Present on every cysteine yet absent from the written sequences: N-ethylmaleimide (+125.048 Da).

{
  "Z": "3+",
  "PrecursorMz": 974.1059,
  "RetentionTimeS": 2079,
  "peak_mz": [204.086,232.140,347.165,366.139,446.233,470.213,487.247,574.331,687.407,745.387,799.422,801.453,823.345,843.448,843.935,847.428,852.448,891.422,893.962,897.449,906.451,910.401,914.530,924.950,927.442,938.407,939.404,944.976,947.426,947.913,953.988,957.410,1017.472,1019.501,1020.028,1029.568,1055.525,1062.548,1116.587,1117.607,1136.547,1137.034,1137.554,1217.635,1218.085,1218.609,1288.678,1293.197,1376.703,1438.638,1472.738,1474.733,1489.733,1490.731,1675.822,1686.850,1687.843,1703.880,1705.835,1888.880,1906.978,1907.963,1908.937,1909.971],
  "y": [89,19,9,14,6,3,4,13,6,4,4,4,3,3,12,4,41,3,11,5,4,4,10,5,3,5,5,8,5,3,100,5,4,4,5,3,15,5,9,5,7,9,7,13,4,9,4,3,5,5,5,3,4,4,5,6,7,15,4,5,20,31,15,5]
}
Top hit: ITSN[Glycan:HexNAc2Hex5]ATSDLNIKVDGR - very likely
Theoretical neutral mass: 2919.3078 Da
Precursor error: -4.1 ppm
Matched intensity: 64%
Bond coverage: 12 of 15
From protein: Beta-sarcoglycan (Sgcb, A0ABK0L580)
Organism: Rattus norvegicus
Measured neutral mass: 2919.296 Da
Matched peaks:
mz,ion
204.086,ox HexNAc
232.140,y_2
347.165,y_3
366.139,ox HexHexNAc
446.233,y_4
487.247,b_5
574.331,y_5
687.407,y_6
745.387,y_14++
801.453,y_7
852.448,Y0++
914.530,y_8
953.988,Y1++
1017.472,b_10
1029.568,y_9
1055.525,Y2++
1116.587,y_10
1136.547,Y3++
1217.635,y_11
1288.678,y_12
1472.738,b_14
1489.733,y_14
1490.731,y_14 isotope
1703.880,Y0
1906.978,Y1

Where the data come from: Species of origin: Rattus norvegicus. Study of how hyperglycemia affects heart sensitivity to ischemia-reperfusion. Isolated rat hearts were perfused ex vivo with normoglycemic or hyperglycemic Krebs-Henseleit buffer and submitted to ischemia-reperfusion, and cardiac mitochondria were analysed by label-free shotgun proteomics. Sample details: material: cardiac mitochondria; treatment: ex vivo ischemia-reperfusion; medium: hyperglycemic Krebs-Henseleit buffer. Proteins were digested with trypsin. Run on Q Exactive HF.